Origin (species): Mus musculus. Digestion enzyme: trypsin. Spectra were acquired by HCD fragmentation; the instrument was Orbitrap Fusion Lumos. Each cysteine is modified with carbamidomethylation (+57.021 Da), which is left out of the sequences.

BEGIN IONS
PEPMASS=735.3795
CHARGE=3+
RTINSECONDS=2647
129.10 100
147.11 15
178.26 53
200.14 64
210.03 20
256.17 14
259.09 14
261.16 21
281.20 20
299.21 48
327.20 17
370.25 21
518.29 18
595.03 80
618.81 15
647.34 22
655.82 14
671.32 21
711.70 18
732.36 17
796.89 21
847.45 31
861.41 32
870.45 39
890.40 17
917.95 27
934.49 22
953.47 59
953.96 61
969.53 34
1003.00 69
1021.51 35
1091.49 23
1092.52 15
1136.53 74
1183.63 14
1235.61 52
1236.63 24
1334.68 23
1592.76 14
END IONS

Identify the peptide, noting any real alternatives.
AKVALEEEVVDSSISEKENK
Chance of being right: 0.99

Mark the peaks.
y1 at 147.11; y2 at 261.16; y4 at 518.29; y5 at 647.34; y7 at 847.45; y8 at 934.49; y9 at 1021.51; y10 at 1136.53; y11 at 1235.61; y12 at 1334.68; y13^2+ at 732.36; y14 at 1592.76; y14^2+ at 796.89; y15^2+ at 861.41; y16^2+ at 917.95; y17^2+ at 953.47; y18^2+ at 1003.00; y19^3+ at 711.70; b2 at 200.14; b3 at 299.21; b4 at 370.25; b8 at 870.45; b9 at 969.53; b11 at 1183.63; y1-18 at 129.10; b3-18 at 281.20; int EE at 259.09